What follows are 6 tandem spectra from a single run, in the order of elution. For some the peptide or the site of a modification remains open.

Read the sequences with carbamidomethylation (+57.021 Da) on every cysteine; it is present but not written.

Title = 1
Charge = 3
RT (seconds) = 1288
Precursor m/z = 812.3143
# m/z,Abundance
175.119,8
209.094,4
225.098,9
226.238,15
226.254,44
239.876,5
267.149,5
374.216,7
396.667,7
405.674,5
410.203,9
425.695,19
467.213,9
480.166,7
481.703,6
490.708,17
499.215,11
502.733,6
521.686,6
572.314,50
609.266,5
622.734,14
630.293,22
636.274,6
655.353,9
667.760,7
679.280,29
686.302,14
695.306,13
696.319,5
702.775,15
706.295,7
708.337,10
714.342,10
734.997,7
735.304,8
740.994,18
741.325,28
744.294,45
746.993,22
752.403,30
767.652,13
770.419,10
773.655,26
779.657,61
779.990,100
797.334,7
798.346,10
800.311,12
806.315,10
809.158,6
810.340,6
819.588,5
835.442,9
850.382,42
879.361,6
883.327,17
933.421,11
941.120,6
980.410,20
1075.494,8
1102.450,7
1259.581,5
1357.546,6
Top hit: HSHHHSSS[Phospho]TPSAAT[Phospho]PT[Phospho]PTAGAR
Match confidence: about even
Not ruled out: HSHHHSSST[Phospho]PSAAT[Phospho]PT[Phospho]PTAGAR [less likely]; HSHHHS[Phospho]SSTPSAAT[Phospho]PT[Phospho]PTAGAR [less likely]; HSHHHSS[Phospho]STPSAAT[Phospho]PT[Phospho]PTAGAR [less likely]
The doubt is over which residue is modified.
Peak annotations for the leading candidate:
175.119: y1
374.216: y4
572.314: y6
850.382: y8
425.695: y8++
1357.546: y13
679.280: y13++
225.098: b2
499.215: b4
636.274: b5
810.340: b7
405.674: b7++
702.775: b13++
655.353: y7-H3PO4
752.403: y8-H3PO4
933.421: y9-H3PO4
467.213: y9-H3PO4++
502.733: y10-H3PO4++
1075.494: y11-H3PO4
1259.581: y13-H3PO4
630.293: y13-H3PO4++
396.667: b7-H2O++
879.361: b8-H3PO4
480.166: b8-H2O++
980.410: b9-H3PO4
490.708: b9-H3PO4++
622.734: b11-H2O++
744.294: b14-H3PO4++
883.327: b16-H3PO4++
779.657: precursor-H3PO4+++
806.315: precursor-H2O+++
779.990: precursor-H3PO4+++ M+1

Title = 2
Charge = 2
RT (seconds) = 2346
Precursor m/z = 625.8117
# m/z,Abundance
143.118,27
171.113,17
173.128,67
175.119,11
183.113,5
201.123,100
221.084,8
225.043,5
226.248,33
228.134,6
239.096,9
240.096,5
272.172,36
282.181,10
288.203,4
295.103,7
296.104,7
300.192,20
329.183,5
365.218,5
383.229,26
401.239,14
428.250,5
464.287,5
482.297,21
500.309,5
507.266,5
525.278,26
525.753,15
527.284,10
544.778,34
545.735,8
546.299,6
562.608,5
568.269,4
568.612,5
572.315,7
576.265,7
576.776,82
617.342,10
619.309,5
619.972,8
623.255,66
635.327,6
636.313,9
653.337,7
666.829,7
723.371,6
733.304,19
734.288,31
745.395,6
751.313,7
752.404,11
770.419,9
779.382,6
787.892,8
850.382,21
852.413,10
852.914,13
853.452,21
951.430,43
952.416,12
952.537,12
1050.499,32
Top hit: TVVTVQPSS[Phospho]PR
Match confidence: highly likely
Not ruled out: TVVTVQPS[Phospho]SPR [less likely]
The doubt is over which residue is modified.
Modifications: phosphorylation on S9
Peak annotations for the leading candidate:
175.119: y1
272.172: y2
623.255: y5
751.313: y6
850.382: y7
951.430: y8
1050.499: y9
525.753: y9++
201.123: b2
300.192: b3
401.239: b4
500.309: b5
525.278: y5-H3PO4
653.337: y6-H3PO4
733.304: y6-H2O
734.288: y6-NH3
752.404: y7-H3PO4
853.452: y8-H3PO4
183.113: b2-H2O
282.181: b3-H2O
383.229: b4-H2O
482.297: b5-H2O
173.128: a2
228.134: int VQ
329.183: int TVQ
428.250: int VTVQ

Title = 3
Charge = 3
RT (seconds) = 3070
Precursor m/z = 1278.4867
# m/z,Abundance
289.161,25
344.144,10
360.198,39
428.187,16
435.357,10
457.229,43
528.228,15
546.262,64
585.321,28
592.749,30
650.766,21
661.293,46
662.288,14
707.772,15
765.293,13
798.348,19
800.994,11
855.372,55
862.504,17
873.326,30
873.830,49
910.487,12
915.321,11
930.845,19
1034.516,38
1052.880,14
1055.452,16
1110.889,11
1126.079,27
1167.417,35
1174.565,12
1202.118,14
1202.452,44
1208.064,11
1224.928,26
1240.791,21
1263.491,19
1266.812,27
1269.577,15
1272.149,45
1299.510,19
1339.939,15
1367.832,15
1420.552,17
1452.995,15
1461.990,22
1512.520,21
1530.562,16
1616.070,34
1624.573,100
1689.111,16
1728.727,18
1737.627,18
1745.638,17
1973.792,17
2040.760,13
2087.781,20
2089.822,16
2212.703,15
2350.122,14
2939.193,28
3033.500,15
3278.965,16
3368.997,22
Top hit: IDLDKPEVEDDDDNDEDDSEDDDEAEGHDGEAGGR selected as M+1
Match confidence: almost certain
Not ruled out: nothing close
Modifications: none
Peak annotations:
289.161: y3
360.198: y4
546.262: y6
661.293: y7
798.348: y8
855.372: y9
428.187: y9++
1055.452: y11
528.228: y11++
592.749: y12++
1299.510: y13
707.772: y14++
765.293: y15++
1745.638: y17
873.326: y17++
930.845: y18++
1052.880: y20++
1167.417: y22++
1224.928: y23++
1339.939: y25++
1461.990: y27++
1624.573: y30++
1202.118: y33+++
457.229: b4
585.321: b5
910.487: b8
1269.577: b11
1728.727: b15
2087.781: b18
1512.520: y15-NH3
1452.995: y27-H2O++
1616.070: y30-NH3++
1737.627: y32-NH3++
1272.149: precursor-H2O+++
344.144: int DLD
873.830: y17++ M+1
1202.452: y33+++ M+1

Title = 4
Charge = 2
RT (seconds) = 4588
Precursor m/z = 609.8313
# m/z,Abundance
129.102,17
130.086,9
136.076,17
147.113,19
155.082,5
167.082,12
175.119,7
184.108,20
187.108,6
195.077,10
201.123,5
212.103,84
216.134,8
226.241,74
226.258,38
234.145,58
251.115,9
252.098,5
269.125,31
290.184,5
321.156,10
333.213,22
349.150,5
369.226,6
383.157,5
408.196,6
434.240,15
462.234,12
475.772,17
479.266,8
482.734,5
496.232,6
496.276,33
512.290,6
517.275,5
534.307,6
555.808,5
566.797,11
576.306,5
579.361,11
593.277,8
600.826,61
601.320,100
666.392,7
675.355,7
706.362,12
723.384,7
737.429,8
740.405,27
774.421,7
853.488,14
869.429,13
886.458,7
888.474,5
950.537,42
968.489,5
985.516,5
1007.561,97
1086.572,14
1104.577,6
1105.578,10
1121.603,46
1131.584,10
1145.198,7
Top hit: PNGPLMLYVSK
Match confidence: almost certain
Not ruled out: nothing close
Modifications: none
Peak annotations:
147.113: y1
234.145: y2
333.213: y3
496.276: y4
740.405: y6
853.488: y7
950.537: y8
475.772: y8++
1007.561: y9
1121.603: y10
212.103: b2
269.125: b3
479.266: b5
723.384: b7
886.458: b8
985.516: b9
129.102: y1-H2O
130.086: y1-NH3
216.134: y2-H2O
1104.577: y10-NH3
195.077: b2-NH3
251.115: b3-H2O
252.098: b3-NH3
349.150: b4-NH3
462.234: b5-NH3
593.277: b6-NH3
706.362: b7-NH3
869.429: b8-NH3
968.489: b9-NH3
184.108: a2
600.826: precursor-H2O++
601.320: precursor-NH3++
155.082: int GP
187.108: int VS
408.196: int MLY
136.076: imm. Y

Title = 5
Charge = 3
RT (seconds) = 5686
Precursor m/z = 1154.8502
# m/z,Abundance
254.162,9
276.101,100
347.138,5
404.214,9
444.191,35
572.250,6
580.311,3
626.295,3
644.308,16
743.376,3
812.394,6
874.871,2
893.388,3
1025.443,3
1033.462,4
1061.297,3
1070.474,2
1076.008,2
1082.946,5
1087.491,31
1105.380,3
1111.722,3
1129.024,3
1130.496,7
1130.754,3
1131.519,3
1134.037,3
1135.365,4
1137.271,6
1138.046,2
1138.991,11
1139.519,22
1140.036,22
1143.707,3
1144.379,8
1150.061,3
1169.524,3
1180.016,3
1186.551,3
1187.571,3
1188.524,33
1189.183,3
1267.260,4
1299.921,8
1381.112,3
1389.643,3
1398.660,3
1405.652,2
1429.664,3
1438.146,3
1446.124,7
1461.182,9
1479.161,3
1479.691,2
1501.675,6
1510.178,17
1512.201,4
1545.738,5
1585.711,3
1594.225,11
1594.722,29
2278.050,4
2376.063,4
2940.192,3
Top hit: RPPGGS[Phospho]PTYSTGSQSAHWDNIVPM[Oxidation]GTLQPAPC
Match confidence: less likely
Not ruled out: RPPGGSPTYSTGSQS[Phospho]AHWDNIVPM[Oxidation]GTLQPAPC [less likely]; RPPGGSPTYS[Phospho]TGSQSAHWDNIVPM[Oxidation]GTLQPAPC [less likely]; RPPGGSPTYSTGS[Phospho]QSAHWDNIVPM[Oxidation]GTLQPAPC [less likely]
The doubt is over which residue is modified.
Peak annotations for the leading candidate:
276.101: y2
347.138: y3
444.191: y4
572.250: y5
1087.491: y10
1186.551: y11
254.162: b2
874.871: b17++
1138.991: b21++
2376.063: b22
1188.524: b22++
1446.124: b27++
1510.178: b28++
1594.225: b30++
1070.474: y10-NH3
1169.524: y11-NH3
1479.161: y28-H3PO4++
1033.462: b20-H3PO4++
2278.050: b22-H3PO4
1139.519: b22-H3PO4++
1180.016: b22-NH3++
1461.182: b28-H3PO4++
1501.675: b28-NH3++
1585.711: b30-NH3++
644.308: int PM[Oxidation]GTLQ
1594.722: b30++ M+1

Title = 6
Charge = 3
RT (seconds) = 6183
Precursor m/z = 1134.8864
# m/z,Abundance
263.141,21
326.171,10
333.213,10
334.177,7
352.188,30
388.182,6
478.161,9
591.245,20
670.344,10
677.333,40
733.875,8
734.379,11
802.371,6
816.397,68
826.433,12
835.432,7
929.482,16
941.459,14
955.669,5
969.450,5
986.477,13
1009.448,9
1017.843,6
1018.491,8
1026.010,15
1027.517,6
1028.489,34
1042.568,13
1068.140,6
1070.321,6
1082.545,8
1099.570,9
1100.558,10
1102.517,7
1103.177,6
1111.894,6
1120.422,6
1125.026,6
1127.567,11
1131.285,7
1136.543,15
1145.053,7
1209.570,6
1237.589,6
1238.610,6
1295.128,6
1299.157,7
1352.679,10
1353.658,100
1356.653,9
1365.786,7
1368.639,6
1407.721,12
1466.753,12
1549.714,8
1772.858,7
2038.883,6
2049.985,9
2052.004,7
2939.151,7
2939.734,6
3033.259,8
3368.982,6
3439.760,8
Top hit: AIAEETNSGLLS[Phospho]SPVATSQLPEVSN[Deamidated]GVSSYSVK
Match confidence: highly likely
Not ruled out: nothing close
Modifications: phosphorylation on S12 and deamidation on N25
Peak annotations:
333.213: y3
670.344: y6
826.433: y8
941.459: y9
1028.489: y10
1127.567: y11
1353.658: y13
677.333: y13++
1466.753: y14
733.875: y14++
986.477: b10
1099.570: b11
1549.714: b15
2049.985: b20
1238.610: y12-H2O
969.450: b10-NH3
1082.545: b11-NH3
1352.679: b14-H3PO4
326.171: int PEV
388.182: int ATSQ
734.379: y14++ M+1

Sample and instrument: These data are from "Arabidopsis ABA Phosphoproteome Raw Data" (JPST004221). The sample originates from Arabidopsis thaliana. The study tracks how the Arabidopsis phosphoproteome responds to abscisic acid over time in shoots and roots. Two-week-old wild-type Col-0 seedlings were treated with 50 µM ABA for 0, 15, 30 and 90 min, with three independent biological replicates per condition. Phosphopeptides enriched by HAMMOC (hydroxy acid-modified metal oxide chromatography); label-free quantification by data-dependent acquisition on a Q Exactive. Sample details: strain: Col-0; genotype: wild type; material: root; treatment: abscisic acid (ABA); dose: 50 µM; time: 0 min; extract: phosphopeptide enrichment (HAMMOC). Cleavage enzyme: trypsin. Spectra were recorded on Q Exactive using HCD fragmentation.